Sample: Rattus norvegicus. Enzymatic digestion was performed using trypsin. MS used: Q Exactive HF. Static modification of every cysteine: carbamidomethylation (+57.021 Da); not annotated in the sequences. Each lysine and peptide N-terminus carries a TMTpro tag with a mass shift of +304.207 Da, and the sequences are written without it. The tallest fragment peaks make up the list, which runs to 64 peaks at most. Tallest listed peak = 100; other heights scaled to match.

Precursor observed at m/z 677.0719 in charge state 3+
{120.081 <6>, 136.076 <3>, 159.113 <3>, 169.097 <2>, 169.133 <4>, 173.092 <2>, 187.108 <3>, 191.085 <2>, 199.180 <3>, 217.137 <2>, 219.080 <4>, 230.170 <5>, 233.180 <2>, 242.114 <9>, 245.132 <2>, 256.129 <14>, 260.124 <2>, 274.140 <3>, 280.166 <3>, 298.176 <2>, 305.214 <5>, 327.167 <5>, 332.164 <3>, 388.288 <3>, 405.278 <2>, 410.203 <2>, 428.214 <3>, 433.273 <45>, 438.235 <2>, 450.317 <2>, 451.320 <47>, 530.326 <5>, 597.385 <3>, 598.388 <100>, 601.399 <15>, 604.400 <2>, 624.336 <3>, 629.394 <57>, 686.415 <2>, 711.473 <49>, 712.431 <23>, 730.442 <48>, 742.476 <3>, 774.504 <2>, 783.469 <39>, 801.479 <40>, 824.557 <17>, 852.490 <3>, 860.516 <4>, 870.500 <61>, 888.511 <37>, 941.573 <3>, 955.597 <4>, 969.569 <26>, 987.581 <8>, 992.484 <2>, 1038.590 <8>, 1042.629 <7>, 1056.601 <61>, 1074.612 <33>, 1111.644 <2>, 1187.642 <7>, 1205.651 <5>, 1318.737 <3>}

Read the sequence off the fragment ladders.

Converting the precursor at m/z 677.0719 (3+) to neutral mass gives 2028.194 Da.

Here is the y series, read from the C-terminus and starting from water plus a proton (19.018):
y1 451.320: +432.302 = K(+304.21)
y2 598.388: +147.068 = F
y3 711.473: +113.085 = L/I
y4 824.557: +113.084 = L/I
y5 955.597: +131.040 = M
y6 1042.629: +87.032 = S
What remains between the final y ion and the whole peptide (MH+)? 986.57 = an unread stretch

For the b series, read from the N-terminus and start from a proton (1.007):
b1 433.273: +432.266 = Q with the terminal +304.21
b2 530.326: +97.053 = P
b3 629.394: +99.068 = V
b4 730.442: +101.048 = T
b5 801.479: +71.037 = A
b6 888.511: +87.032 = S
b7 987.581: +99.070 = V
b8 1074.612: +87.031 = S
b9 1205.651: +131.039 = M
b10 1318.737: +113.086 = L/I
MH+ minus water minus the last b ion: 692.45 = an unread stretch

Calculated mass 2028.194 Da; matched peptide QPVTASVSMLIFK. These steps cannot tell L from I.

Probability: 99%
Peak annotations:
451.320,y1 +K
598.388,y2 +F
711.473,y3 +I
824.557,y4 +L
955.597,y5 +M
1042.629,y6 +S
433.273,b1 +Q
530.326,b2 +P
629.394,b3 +V
730.442,b4 +T
801.479,b5 +A
888.511,b6 +S
987.581,b7 +V
1074.612,b8 +S
1205.651,b9 +M
1318.737,b10 +L
712.431,b4-H2O
783.469,b5-H2O
870.500,b6-H2O
969.569,b7-H2O
1056.601,b8-H2O
1187.642,b9-H2O
405.278,a1
601.399,a3
860.516,a6
159.113,int. SV-CO
169.097,int. SV-H2O
173.092,int. TA
187.108,int. SV
191.085,int. SM-CO
217.137,int. ML-CO
219.080,int. SM
242.114,int. TAS-H2O
245.132,int. ML
256.129,int. SVS-H2O
260.124,int. TAS
274.140,int. SVS
280.166,int. PVT-H2O
298.176,int. PVT
332.164,int. SML
120.081,imm. F
305.214,intact tag